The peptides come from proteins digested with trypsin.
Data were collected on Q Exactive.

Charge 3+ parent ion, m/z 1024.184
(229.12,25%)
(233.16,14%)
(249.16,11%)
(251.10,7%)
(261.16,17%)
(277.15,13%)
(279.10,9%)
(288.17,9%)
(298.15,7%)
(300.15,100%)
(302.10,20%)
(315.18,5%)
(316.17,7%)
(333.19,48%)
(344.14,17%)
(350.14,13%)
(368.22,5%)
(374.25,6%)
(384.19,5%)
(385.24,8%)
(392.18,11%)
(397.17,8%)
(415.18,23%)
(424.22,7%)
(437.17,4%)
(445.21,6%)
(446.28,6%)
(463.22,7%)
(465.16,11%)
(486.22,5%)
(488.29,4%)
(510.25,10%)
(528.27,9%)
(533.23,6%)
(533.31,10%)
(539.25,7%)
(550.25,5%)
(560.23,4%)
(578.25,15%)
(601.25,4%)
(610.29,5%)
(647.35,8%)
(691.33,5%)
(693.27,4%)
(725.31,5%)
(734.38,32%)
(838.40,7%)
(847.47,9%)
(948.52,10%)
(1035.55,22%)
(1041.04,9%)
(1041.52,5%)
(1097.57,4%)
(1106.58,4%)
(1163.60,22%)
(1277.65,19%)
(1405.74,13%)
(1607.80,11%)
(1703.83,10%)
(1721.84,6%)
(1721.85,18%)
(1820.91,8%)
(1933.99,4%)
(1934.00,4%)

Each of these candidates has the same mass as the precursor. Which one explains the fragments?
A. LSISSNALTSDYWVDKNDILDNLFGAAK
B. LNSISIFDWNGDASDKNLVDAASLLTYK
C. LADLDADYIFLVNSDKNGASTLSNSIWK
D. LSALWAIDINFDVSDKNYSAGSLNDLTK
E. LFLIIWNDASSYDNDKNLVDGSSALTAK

C, sequence LADLDADYIFLVNSDKNGASTLSNSIWK.

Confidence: 98%
Assignments: y2 = 333.19 | y3 = 446.28 | y4 = 533.31 | y5 = 647.35 | y6 = 734.38 | y7 = 847.47 | y8 = 948.52 | y9 = 1035.55 | y10 = 1106.58 | y11 = 1163.60 | y12 = 1277.65 | y13 = 1405.74 | y15 = 1607.80 | y16 = 1721.84 | y17 = 1820.91 | y18 = 1934.00 | y19++ = 1041.04 | y20++ = 1097.57 | b3 = 300.15 | b5 = 528.27 | y2-NH3 = 316.17 | y5-H2O++ = 315.18 | y16-H2O = 1703.83 | b5-H2O = 510.25 | int(DL) = 229.12 | int(IF-CO) = 233.16 | int(YI-CO) = 249.16 | int(DY-CO) = 251.10 | int(IF) = 261.16 | int(YI) = 277.15 | int(DY) = 279.10 | int(DAD) = 302.10 | int(DLD) = 344.14 | int(ADY) = 350.14 | int(IFL) = 374.25 | int(DYI) = 392.18 | int(ADLD) = 415.18 | int(YIF) = 424.22 | int(NSDK) = 445.21 | int(ADYI) = 463.22 | int(DADY) = 465.16 | int(DYIF) = 539.25